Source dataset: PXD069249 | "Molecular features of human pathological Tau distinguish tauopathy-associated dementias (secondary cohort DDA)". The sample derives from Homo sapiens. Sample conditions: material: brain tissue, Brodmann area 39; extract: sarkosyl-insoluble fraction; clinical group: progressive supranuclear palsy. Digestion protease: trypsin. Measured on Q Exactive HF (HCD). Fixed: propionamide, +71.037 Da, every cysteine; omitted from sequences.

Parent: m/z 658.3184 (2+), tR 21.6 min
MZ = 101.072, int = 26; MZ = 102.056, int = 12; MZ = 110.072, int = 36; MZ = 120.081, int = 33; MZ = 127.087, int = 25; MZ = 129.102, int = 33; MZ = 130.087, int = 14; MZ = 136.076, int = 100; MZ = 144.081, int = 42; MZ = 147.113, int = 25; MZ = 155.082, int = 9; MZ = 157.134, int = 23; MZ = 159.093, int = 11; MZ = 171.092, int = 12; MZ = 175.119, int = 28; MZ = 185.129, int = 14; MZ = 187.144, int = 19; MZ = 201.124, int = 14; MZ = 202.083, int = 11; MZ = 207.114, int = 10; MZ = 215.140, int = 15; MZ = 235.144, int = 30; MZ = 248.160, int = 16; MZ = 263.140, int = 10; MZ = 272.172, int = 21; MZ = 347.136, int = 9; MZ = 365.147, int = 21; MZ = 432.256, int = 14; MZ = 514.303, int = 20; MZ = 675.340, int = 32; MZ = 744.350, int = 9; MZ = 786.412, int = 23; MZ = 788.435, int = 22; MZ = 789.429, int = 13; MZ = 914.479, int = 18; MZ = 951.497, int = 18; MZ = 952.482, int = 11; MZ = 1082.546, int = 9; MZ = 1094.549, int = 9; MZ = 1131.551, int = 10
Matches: {"NSYYIGADGSLR": "99%"}
Modified residues: none
Theoretical neutral mass: 1314.6204 Da
Cleavages seen: 6 of 11
Neutral mass: 1314.622 Da
Order not fixed by the main ion series: N1-S2, G6-D8, G9-L11
Ion assignments: y1 (175.119), y4 (432.256), y7 (675.340), y8 (788.435), y9 (951.497), b2 (202.083), b3 (365.147), b3-H2O (347.136), immonium Y (136.076)